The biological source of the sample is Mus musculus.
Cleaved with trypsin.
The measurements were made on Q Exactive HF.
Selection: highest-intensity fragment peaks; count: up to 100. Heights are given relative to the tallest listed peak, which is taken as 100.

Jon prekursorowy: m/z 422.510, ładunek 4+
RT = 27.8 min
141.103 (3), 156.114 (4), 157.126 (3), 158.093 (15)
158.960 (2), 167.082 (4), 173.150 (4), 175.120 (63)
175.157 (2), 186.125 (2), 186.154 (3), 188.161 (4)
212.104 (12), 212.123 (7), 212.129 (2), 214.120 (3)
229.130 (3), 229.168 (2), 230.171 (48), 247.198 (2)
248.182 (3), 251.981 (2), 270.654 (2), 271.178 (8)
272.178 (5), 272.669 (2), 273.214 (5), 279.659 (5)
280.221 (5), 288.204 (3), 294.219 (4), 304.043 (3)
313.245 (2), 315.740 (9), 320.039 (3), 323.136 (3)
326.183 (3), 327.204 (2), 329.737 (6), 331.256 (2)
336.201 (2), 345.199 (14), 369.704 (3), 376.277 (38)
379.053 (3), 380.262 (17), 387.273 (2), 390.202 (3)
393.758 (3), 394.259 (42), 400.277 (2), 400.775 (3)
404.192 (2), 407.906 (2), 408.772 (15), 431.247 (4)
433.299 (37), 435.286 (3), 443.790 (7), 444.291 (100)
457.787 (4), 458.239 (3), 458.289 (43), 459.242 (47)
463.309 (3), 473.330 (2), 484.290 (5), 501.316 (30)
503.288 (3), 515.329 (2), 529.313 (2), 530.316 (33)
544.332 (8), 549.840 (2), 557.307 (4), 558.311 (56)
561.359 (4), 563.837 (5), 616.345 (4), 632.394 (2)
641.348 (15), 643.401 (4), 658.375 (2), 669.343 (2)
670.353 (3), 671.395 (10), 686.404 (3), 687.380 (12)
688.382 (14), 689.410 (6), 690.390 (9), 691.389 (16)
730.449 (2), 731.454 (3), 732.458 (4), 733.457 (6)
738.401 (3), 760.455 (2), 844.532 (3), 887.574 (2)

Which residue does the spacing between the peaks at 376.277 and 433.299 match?
Observed 57.022, residue mass 57.021, matched to glycine (G).

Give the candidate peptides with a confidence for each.
1) (+229.16)-K(+229.16)AEGAPNQGK(+229.16), 99%

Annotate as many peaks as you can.
intact tag (230.171), y_3-NH3++ (272.669), b_1++ (294.219), b_2++ (329.737), y_1 (376.277), b_3++ (394.259), y_2 (433.299), b_5++ (458.289), y_3-NH3 (544.332), y_3 (561.359), b_7++ (563.837), y_4-NH3 (658.375), b_4 (844.532)

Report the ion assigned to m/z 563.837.
Peak m/z 563.837 -> b_7++: the first 7 residues (KAEGAPN), charge 2+.

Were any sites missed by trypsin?
1 skipped, after K1.